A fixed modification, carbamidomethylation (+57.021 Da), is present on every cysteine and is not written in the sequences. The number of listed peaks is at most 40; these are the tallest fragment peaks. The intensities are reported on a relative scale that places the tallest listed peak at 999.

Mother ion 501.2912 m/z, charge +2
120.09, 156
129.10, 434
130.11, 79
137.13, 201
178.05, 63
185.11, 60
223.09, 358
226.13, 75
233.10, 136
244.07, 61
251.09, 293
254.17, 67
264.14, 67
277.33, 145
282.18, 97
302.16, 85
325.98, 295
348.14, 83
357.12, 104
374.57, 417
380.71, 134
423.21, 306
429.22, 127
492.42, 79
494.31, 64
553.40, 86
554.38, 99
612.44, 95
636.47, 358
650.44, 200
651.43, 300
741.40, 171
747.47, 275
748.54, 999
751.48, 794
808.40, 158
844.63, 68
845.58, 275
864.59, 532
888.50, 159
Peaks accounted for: y6 at 751.48, y7 at 864.59, a2 at 223.09, y5 at 636.47, b2 at 251.09, b2-H2O at 233.10, y2 at 282.18, b3-H2O at 348.14, p-H2O++ at 492.42, y2-H2O at 264.14, b4 at 494.31, y1 at 185.11
Peptide call: HLDQIIPR(+10.01)
Certainty: 99%
Modified residues: a heavy SILAC label on R8 | Formula: C38[13C]6H74N10[15N]4O12 | Monoisotopic mass: 1000.5693 Da | Error: -1.5 ppm | Share of listed intensity explained: 34% | Cleavages seen: 6 of 7 | Source protein: Stalled ribosome sensor GCN1 (GCN1, Q92616) | Precursor neutral mass: 1000.568 Da

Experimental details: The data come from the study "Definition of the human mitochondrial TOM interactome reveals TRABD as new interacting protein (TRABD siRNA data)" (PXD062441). Organism(s): Homo sapiens. Sample details: strain: HEK293 Flp-In T-REx; material: whole cell lysate; medium: SILAC DMEM high glucose with 10% dialyzed FBS; time: 72 h after siRNA transfection; silac mix: TRABD siRNA versus non-targeting siRNA. Protease: trypsin. Tandem mass spectra were obtained on Orbitrap Ascend by means of HCD fragmentation. Expect fragment mass errors of up to 0.5 m/z.